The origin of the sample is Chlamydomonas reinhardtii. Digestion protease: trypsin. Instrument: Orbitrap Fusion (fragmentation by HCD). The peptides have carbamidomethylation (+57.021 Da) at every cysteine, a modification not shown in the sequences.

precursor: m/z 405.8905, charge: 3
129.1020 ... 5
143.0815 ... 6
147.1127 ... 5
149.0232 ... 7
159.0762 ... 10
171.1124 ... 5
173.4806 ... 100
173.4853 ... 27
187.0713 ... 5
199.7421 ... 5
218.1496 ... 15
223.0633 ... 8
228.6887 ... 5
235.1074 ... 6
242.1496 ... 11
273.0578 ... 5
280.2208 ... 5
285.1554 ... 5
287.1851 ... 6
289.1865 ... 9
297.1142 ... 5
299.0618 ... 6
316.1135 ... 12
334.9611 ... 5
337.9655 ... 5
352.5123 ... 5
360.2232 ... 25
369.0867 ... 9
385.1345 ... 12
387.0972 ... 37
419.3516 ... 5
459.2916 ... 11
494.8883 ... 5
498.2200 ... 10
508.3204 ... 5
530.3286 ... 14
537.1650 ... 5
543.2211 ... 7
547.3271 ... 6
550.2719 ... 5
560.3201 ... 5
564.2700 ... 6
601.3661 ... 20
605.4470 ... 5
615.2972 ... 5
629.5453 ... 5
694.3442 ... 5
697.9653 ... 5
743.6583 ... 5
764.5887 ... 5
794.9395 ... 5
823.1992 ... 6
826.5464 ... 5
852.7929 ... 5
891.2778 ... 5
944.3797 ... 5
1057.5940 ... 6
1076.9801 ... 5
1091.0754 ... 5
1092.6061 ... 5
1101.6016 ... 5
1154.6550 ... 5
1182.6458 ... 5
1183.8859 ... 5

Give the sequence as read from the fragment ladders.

Neutral mass 1214.650 Da (precursor m/z 405.8905, 3+).

We read the y series from the C-terminus, starting from water plus a proton (19.018):
y1 147.1127: +128.0949 = K
y2 218.1496: +71.0369 = A
y3 289.1865: +71.0369 = A
y4 360.2232: +71.0367 = A
y5 459.2916: +99.0684 = V
y6 530.3286: +71.0370 = A
y7 601.3661: +71.0375 = A
Last y -> MH+ (whole peptide): 614.29 = a gap, left open

Take a proton (1.007) as the start and read the b series from the N-terminus:
b 187.0713: +186.0640 = a mass that would fit W, or A + D, or E + G
b 316.1135: +129.0422 = E
b 615.2972: +299.1837 = a gap, left open

These singly charged ions give only part of the sequence: (186.0640 Da)E(299.1837 Da)AAVAAAK.

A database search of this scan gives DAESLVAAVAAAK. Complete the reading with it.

186.0640 = DA (calculated 186.064)
299.1837 = SLV (calculated 299.185)
Calculated mass 1214.651 Da; observed 1214.650 Da.

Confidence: 0.99
Labelled peaks:
| m/z | ion |
|---|---|
| 360.22 | y4 |
| 601.37 | y7 |
| 218.15 | y2 |
| 530.33 | y6 |
| 316.11 | b3 |
| 385.13 | b4-H2O |
| 459.29 | y5 |
| 242.15 | int. VAA |
| 498.22 | b5-H2O |
| 159.08 | a2 |
| 289.19 | y3 |
| 129.10 | y1-H2O |
| 147.11 | y1 |
| 615.30 | b6 |
| 187.07 | b2 |